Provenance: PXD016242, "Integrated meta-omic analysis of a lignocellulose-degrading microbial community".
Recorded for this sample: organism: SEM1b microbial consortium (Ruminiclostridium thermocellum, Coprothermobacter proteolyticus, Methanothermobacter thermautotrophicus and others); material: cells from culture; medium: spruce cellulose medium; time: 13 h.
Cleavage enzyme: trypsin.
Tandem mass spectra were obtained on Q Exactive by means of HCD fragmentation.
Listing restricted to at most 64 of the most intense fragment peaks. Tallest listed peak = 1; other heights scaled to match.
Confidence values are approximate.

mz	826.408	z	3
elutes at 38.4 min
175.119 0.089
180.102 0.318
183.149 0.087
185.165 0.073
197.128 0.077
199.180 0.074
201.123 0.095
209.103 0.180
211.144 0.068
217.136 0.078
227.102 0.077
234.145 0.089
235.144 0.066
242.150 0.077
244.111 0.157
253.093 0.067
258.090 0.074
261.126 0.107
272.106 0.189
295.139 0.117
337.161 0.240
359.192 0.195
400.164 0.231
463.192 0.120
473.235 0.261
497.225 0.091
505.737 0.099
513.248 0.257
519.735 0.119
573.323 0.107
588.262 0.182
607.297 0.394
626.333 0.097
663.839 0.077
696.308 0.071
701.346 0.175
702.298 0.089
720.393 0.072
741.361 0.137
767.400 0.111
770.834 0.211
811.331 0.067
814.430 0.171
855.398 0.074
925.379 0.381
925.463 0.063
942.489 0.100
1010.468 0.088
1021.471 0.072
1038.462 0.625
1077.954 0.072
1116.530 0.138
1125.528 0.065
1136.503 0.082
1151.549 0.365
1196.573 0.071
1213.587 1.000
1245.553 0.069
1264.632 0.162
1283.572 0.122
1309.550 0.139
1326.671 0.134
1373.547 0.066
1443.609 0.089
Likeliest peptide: AHQPFDDNLLLPC(pam)QIIDNPDK (very likely, 90%)
Modifications: propionamide on C13 | Molecular formula: C109H169N29O35S | Intensity explained: 71% | From protein: Fe-S oxidoreductase (COPRO5265_1239, B5Y9U8)
Marked peaks:
y(3)	359.192
y(3)^2+	180.102
y(4)	473.235
y(5)	588.262
y(6)	701.346
y(7)	814.430
y(8)	942.489
y(9)	1116.530
y(10)	1213.587
y(10)^2+	607.297
y(11)	1326.671
y(11)^2+	663.839
b(2)	209.103
b(3)	337.161
b(6)	696.308
b(7)	811.331
b(8)	925.379
b(8)^2+	463.192
b(9)	1038.462
b(9)^2+	519.735
b(10)	1151.549
b(11)	1264.632
y(8)-NH3	925.463
a(9)	1010.468
internal LP-CO	183.149
internal LP	211.144
internal QI	242.150
internal PC(pam)-CO	244.111
internal PC(pam)	272.106
internal PC(pam)Q	400.164
internal LPC(pam)Q	513.248
internal PC(pam)QII	626.333
internal PC(pam)QIID	741.361